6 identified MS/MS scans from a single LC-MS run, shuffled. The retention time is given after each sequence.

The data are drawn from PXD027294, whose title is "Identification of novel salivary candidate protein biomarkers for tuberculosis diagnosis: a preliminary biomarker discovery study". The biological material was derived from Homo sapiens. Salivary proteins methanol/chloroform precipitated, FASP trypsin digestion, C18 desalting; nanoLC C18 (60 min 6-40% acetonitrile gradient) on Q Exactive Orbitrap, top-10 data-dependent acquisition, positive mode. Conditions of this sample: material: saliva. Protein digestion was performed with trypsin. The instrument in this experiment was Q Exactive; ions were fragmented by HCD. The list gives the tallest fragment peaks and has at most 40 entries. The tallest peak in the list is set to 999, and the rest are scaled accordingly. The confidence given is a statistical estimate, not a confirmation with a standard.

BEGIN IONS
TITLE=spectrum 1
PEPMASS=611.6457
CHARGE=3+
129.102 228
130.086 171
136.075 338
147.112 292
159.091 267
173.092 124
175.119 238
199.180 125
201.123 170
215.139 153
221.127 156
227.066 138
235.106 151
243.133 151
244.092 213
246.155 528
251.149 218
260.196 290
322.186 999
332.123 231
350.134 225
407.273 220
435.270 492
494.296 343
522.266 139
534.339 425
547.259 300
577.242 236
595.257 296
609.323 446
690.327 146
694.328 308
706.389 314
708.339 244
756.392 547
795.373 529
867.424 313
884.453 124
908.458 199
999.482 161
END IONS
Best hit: LAHLVGDQDQFDSFLK (secure, 99%)
Peak assignments: b3 at 322.186, y6 at 756.392, b4 at 435.270, y5 at 609.323, b5 at 534.339, y4 at 494.296, b7 at 706.389, y7-NH3 at 867.424, y1 at 147.112, y2 at 260.196, internal FDS-H2O at 332.123, y1-H2O at 129.102, internal FDS at 350.134, a4 at 407.273, internal HL at 251.149, internal DQ at 244.092, y1-NH3 at 130.086, y8 at 999.482, internal SF at 235.106, y7 at 884.453
Retention time: 59.5 min

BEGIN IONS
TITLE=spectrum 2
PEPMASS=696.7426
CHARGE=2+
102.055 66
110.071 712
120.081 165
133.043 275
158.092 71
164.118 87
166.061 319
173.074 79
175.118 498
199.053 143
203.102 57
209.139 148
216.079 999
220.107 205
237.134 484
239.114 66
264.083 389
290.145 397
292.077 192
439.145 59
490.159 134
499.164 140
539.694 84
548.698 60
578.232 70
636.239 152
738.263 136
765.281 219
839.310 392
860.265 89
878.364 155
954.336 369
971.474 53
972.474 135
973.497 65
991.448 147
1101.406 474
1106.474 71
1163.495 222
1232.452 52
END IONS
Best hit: C[+57.0215]MFDTC[+57.0215]NC[+57.0215]ER (secure, 99%)
Peak assignments: y1 at 175.118, y8 at 1101.406, y6 at 839.310, a2 at 264.083, y7 at 954.336, a1 at 133.043, b2 at 292.077, imm(F) at 120.081, y5 at 738.263, y1-NH3 at 158.092, y4 at 578.232, imm(E) at 102.055, b3 at 439.145, y9 at 1232.452
Retention time: 25.0 min

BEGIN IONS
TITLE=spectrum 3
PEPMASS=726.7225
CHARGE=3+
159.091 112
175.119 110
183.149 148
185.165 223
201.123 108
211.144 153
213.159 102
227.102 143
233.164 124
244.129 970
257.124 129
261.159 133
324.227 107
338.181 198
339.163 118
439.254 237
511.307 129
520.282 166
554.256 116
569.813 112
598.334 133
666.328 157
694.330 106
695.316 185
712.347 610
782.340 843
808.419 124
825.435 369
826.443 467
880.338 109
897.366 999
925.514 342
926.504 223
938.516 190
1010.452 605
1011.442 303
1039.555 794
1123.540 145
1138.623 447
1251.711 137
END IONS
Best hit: IFIHSLDVNVIQQVVDNPQ (secure, 99%)
Peak assignments: y2 at 244.129, b9 at 1039.555, b7 at 826.443, b10 at 1138.623, b8 at 925.514, internal IHS at 338.181, b9^2+ at 520.282, y2-NH3 at 227.102, b11 at 1251.711, b2 at 261.159, b5 at 598.334, b4 at 511.307, a2 at 233.164, y5-H2O at 554.256, b10^2+ at 569.813
Retention time: 75.7 min

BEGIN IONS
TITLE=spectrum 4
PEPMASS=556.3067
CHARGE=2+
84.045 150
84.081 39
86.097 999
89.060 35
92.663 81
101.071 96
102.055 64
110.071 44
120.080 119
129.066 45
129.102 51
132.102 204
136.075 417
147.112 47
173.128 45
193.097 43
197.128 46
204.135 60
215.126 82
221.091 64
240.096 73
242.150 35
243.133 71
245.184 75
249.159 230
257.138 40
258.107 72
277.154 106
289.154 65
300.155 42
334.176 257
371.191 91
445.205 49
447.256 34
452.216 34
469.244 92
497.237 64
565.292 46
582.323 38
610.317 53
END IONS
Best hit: YLGYLEQLL (secure, 99%)
Peak assignments: imm(L/I) at 86.097, imm(Y) at 136.075, b3 at 334.176, a2 at 249.159, y1 at 132.102, imm(E-H2O) at 84.045, b2 at 277.154, imm(Q) at 101.071, a4 at 469.244, internal LEQ at 371.191, y2 at 245.184, internal EQ-H2O at 240.096, internal EQ at 258.107, internal LE at 243.133, internal GY at 221.091, imm(E) at 102.055, b4 at 497.237, b5 at 610.317, internal GY-CO at 193.097, a5 at 582.323, internal QL at 242.150, internal LGYL at 447.256
Retention time: 79.9 min

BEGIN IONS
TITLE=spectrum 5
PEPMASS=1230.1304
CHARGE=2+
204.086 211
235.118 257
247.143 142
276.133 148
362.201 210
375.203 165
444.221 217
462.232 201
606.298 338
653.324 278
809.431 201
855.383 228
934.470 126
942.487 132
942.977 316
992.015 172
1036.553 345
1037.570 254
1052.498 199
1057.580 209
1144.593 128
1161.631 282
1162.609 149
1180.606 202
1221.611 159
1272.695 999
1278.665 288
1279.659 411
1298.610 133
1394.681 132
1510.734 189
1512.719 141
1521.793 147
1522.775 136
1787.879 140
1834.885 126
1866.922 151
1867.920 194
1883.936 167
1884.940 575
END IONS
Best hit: VFQSLPHENKPLTLSN[+0.9840]YQTNK (probable, 95%)
Peak assignments: y16 at 1884.940, y11 at 1279.659, internal PHENK at 606.298, y16^2+ at 942.977, y5 at 653.324, internal PH at 235.118, y7 at 855.383, b4-H2O at 444.221, y3 at 362.201, b10 at 1180.606, b4 at 462.232, b7 at 809.431, b9 at 1052.498, y16-NH3 at 1867.920, b3 at 375.203, p-NH3^2+ at 1221.611, y16-H2O at 1866.922, b10-H2O at 1162.609, internal FQ at 276.133, y13 at 1521.793, b2 at 247.143, y15 at 1787.879, y16-NH3^2+ at 934.470
Retention time: 41.6 min

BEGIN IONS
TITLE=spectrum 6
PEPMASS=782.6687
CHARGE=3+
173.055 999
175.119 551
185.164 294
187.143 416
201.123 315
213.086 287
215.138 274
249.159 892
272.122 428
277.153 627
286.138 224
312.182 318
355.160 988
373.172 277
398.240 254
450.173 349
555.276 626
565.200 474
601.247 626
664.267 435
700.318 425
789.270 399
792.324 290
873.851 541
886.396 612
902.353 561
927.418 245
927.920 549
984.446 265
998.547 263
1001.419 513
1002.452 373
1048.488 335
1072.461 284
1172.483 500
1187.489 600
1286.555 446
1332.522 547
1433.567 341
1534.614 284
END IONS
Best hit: [+43.0058]-EVTINPDTTC[+57.0215]GNDWVC[+57.0215]EHR (probable, 90%)
Peak assignments: b1 at 173.055, b3-H2O at 355.160, y4 at 601.247, y6 at 886.396, y1 at 175.119, y10 at 1332.522, y14^2+ at 873.851, y7 at 1001.419, y9 at 1172.483, b2 at 272.122, y5 at 700.318, internal TI-CO at 187.143, y11 at 1433.567, internal VT at 201.123, internal PD at 213.086, y12 at 1534.614, b3 at 373.172, internal TI at 215.138
Retention time: 53.6 min